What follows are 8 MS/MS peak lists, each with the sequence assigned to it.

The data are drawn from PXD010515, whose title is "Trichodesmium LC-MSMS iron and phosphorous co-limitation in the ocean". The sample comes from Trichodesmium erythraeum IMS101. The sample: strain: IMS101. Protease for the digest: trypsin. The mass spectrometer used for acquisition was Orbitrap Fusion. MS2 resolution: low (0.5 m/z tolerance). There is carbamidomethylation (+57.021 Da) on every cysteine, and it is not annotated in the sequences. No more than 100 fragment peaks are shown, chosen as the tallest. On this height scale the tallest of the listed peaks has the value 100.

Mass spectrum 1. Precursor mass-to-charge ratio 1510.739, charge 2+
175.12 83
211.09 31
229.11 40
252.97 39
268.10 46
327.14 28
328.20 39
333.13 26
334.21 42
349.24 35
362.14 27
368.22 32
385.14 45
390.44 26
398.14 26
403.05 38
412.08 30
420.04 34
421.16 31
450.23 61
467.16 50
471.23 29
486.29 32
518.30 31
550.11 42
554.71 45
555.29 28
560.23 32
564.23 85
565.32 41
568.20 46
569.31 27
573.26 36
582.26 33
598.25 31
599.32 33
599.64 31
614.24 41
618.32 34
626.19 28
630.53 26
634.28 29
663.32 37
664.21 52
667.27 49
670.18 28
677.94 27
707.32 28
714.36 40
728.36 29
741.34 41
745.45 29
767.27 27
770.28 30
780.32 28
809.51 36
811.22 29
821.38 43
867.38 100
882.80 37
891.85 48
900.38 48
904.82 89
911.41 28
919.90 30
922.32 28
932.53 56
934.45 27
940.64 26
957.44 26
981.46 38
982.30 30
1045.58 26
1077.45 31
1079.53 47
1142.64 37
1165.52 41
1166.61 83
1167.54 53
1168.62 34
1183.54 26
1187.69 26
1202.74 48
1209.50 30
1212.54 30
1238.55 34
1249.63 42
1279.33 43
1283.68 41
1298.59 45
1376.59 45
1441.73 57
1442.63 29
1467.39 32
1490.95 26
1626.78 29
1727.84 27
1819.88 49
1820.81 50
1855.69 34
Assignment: VTYTSDLPLDGSFALSGSIDNGFVNFQR
Confidence: probable, 90%
Molecular formula: C135H202N34O45
Theoretical neutral mass: 3019.4563 Da
Bond coverage: 10 of 27
Peak identities:
175.12 → y1
450.23 → y3
564.23 → y4
565.32 → y4 isotope
663.32 → y5
667.27 → b6
780.32 → b7
867.38 → y7
981.46 → y8
1209.50 → y10
1249.63 → b12

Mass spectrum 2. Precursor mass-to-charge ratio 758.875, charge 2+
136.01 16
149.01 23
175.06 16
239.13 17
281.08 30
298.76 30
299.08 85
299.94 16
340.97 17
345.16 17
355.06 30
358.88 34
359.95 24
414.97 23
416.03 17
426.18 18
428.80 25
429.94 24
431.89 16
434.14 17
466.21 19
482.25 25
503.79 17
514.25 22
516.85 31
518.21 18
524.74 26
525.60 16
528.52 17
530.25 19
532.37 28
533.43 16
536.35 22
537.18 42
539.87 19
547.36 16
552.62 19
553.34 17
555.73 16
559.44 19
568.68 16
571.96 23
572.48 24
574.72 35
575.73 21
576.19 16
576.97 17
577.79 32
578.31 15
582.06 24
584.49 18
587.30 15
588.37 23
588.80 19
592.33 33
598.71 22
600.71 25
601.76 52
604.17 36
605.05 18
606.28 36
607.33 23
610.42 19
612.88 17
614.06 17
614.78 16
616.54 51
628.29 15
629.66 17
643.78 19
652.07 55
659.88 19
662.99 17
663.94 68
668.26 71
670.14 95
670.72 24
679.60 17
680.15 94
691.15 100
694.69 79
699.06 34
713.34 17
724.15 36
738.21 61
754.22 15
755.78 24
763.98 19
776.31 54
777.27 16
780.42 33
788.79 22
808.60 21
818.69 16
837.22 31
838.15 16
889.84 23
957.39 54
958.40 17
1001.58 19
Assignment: FFDDGTGLFSAALR
Confidence: probable, 90%
Molecular formula: C70H101N17O21
Theoretical neutral mass: 1515.7358 Da
Bond coverage: 5 of 13
Peak identities:
340.97 → y3-H2O
358.88 → y3
516.85 → y5
524.74 → b4
582.06 → b5
663.94 → y6

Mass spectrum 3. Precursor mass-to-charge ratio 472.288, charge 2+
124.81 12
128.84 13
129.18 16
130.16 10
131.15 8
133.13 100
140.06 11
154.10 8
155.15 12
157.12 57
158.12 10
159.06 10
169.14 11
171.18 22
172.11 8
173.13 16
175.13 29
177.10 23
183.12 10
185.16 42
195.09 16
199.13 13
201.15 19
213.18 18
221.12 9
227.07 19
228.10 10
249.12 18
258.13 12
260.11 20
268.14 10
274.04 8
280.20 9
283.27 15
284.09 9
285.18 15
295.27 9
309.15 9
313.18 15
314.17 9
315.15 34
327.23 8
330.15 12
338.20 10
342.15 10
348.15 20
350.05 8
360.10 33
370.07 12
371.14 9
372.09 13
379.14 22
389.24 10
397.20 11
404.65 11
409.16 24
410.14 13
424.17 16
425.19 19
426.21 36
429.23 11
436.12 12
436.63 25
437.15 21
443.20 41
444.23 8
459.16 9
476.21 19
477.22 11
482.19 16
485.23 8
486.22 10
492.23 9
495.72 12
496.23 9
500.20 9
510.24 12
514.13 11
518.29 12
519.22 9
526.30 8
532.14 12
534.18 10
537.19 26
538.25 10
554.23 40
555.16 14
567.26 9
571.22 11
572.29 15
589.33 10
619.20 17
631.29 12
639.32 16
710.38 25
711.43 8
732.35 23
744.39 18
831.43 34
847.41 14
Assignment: RRIEEIK
Confidence: probable, 90%
Molecular formula: C40H74N14O12
Theoretical neutral mass: 942.5611 Da
Bond coverage: 4 of 6
Peak identities:
129.18 → a1 or y1-H2O
260.11 → y2
285.18 → a2
295.27 → b2-H2O
313.18 → b2
389.24 → y3
426.21 → b3
518.29 → y4
631.29 → y5

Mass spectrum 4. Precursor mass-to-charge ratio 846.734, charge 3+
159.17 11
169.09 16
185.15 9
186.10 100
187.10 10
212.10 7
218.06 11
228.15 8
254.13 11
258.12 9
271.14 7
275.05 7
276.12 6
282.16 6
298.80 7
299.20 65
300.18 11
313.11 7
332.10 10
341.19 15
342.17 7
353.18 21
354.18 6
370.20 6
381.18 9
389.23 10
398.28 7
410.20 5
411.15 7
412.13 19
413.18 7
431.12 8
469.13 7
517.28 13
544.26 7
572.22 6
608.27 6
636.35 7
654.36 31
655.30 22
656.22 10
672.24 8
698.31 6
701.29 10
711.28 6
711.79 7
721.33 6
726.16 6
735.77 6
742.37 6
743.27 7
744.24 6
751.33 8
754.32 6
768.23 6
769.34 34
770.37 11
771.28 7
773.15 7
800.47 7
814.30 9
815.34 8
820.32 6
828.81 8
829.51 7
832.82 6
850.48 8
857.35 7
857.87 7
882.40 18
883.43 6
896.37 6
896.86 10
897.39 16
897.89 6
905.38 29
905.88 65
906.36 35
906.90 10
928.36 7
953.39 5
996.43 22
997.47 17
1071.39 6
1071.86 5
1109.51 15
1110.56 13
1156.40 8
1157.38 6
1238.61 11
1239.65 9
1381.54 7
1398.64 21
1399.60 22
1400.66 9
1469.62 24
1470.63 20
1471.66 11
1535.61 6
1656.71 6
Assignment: ANLVGCNPGWACELNIDHQLEK
Confidence: confident, 99%
Molecular formula: C108H168N32O35S2
Theoretical neutral mass: 2537.1791 Da
Bond coverage: 14 of 21
Peak identities:
159.17 → Imm-W
169.09 → b2-NH3
186.10 → b2
258.12 → y2-H2O
271.14 → a3
282.16 → b3-NH3
299.20 → b3
370.20 → a4
381.18 → b4-NH3
389.23 → y3
398.28 → b4
517.28 → y4
636.35 → y5-H2O
654.36 → y5
701.29 → a7
711.28 → b7-H2O
751.33 → y6-H2O
769.34 → y6
770.37 → y6 isotope
828.81 → b15^2+ or y13^2+
882.40 → y7
896.37 → y15-H2O^2+
905.88 → y15^2+
953.39 → y16-H2O^2+
996.43 → y8
997.47 → y8 isotope
1109.51 → y9
1238.61 → y10
1239.65 → y10 isotope
1398.64 → y11
1399.60 → y11 isotope
1469.62 → y12
1470.63 → y12 isotope
1656.71 → b15

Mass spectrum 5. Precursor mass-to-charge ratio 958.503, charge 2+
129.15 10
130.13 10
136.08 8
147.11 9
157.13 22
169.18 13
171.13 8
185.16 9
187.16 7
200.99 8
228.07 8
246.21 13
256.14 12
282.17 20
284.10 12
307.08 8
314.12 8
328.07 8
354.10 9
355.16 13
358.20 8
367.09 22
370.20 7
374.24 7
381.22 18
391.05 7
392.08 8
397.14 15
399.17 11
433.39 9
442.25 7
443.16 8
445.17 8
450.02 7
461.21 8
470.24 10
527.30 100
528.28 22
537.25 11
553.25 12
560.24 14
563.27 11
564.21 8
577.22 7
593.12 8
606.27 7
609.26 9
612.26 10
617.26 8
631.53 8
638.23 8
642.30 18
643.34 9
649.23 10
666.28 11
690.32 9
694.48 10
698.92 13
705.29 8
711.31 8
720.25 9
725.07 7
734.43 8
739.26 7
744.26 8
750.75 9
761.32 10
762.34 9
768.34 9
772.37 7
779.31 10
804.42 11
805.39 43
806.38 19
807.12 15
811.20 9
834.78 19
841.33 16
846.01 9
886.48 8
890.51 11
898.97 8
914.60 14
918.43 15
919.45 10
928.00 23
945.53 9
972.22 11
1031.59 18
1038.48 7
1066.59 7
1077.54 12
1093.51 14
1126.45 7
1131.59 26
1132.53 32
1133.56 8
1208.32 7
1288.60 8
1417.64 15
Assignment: SLPTTEGVGALEAISLSDR
Confidence: probable, 90%
Molecular formula: C81H138N22O31
Theoretical neutral mass: 1914.9898 Da
Bond coverage: 7 of 18
Peak identities:
157.13 → y1-H2O
200.99 → b2
381.22 → b4-H2O
399.17 → b4
560.24 → y5-NH3
577.22 → y5
690.32 → y6
744.26 → y7-NH3
761.32 → y7
890.51 → y8
1131.59 → y11

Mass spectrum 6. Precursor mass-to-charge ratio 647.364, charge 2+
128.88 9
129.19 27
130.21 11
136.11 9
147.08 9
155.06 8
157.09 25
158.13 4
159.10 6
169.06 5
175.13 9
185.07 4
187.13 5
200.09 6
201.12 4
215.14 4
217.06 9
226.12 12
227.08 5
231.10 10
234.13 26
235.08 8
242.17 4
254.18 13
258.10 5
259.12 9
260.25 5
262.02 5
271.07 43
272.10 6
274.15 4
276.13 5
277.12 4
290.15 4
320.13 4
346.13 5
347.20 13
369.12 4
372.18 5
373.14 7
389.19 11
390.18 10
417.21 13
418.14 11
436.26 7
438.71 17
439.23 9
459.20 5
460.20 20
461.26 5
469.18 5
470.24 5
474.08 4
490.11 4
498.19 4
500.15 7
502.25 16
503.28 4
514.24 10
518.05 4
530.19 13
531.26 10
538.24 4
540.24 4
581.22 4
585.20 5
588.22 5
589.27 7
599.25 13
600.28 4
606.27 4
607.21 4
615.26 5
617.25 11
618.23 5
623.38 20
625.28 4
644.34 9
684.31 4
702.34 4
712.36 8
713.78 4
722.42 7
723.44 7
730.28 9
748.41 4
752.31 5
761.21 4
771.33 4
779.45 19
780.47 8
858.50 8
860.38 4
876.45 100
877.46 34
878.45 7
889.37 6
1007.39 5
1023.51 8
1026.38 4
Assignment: GVNFPGVYLSIK
Confidence: confident, 99%
Molecular formula: C62H96N14O16
Theoretical neutral mass: 1292.7129 Da
Bond coverage: 9 of 11
Peak identities:
129.19 → a2 or y1-H2O
136.11 → Imm-Y
147.08 → y1
157.09 → b2
242.17 → y2-H2O
254.18 → b3-NH3
271.07 → b3
347.20 → y3
418.14 → b4
438.71 → y8^2+
460.20 → y4
461.26 → y4 isotope
498.19 → b5-NH3
606.27 → y5-NH3
623.38 → y5
722.42 → y6
779.45 → y7
780.47 → y7 isotope
858.50 → y8-H2O
876.45 → y8
877.46 → y8 isotope
1023.51 → y9

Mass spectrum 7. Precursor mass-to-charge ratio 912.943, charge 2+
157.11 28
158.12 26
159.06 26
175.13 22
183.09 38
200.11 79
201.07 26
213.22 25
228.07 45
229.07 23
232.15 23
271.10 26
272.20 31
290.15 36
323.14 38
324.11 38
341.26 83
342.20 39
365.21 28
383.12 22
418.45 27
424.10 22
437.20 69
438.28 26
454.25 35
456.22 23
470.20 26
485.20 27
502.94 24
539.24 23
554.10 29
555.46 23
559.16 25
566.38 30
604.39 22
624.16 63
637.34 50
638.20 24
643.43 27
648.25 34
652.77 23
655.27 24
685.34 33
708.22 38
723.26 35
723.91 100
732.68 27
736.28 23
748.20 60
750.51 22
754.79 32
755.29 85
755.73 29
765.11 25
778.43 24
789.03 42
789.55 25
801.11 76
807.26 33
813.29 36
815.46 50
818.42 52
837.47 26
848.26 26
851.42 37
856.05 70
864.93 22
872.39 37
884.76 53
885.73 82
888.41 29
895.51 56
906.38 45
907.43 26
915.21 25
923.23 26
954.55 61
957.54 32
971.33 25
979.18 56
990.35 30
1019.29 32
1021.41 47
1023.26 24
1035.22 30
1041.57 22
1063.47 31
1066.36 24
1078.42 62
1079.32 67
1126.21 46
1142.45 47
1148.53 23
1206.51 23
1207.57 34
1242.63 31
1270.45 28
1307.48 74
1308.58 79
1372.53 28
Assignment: QVLITQGDEGM(+15.99)SLFDR
Confidence: confident, 99%
Molecular formula: C77H125N21O28S
Theoretical neutral mass: 1823.8724 Da
Bond coverage: 10 of 15
Peak identities:
157.11 → y1-H2O
175.13 → y1
200.11 → a2
228.07 → b2
290.15 → y2
323.14 → b3-H2O
341.26 → b3
437.20 → y3
438.28 → y3 isotope
454.25 → b4
555.46 → b5
637.34 → y5
638.20 → y5 isotope
655.27 → a6
837.47 → b8-H2O
1041.57 → b10
1142.45 → y10
1270.45 → y11

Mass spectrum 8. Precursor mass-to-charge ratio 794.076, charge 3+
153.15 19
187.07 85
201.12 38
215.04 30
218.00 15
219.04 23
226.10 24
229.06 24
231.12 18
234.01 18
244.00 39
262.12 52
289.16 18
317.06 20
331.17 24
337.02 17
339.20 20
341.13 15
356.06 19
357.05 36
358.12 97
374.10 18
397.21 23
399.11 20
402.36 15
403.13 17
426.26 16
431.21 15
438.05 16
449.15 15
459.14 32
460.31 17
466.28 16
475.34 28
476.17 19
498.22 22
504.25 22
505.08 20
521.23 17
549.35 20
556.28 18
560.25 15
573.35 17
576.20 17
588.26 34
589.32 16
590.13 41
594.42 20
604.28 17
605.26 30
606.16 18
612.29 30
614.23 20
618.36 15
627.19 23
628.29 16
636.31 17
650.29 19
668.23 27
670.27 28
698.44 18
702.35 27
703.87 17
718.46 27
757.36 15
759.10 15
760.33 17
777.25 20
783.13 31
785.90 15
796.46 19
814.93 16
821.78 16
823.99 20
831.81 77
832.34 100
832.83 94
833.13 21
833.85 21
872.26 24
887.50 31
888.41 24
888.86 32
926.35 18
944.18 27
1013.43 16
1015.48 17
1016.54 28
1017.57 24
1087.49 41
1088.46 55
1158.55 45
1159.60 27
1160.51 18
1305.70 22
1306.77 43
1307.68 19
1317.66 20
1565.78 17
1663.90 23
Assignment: DVFNELPMEFAAEADKLLSLK
Confidence: confident, 99%
Molecular formula: C108H170N24O34S
Theoretical neutral mass: 2379.2032 Da
Bond coverage: 11 of 20
Peak identities:
187.07 → a2
215.04 → b2
459.14 → b4-NH3
460.31 → y4
556.28 → y5-NH3
573.35 → y5
605.26 → b5
783.13 → b14^2+ or y14^2+
832.34 → y15^2+
887.50 → y8
888.86 → y16^2+
1016.54 → y9
1087.49 → y10
1158.55 → y11
1159.60 → y11 isotope
1305.70 → y12
1565.78 → y14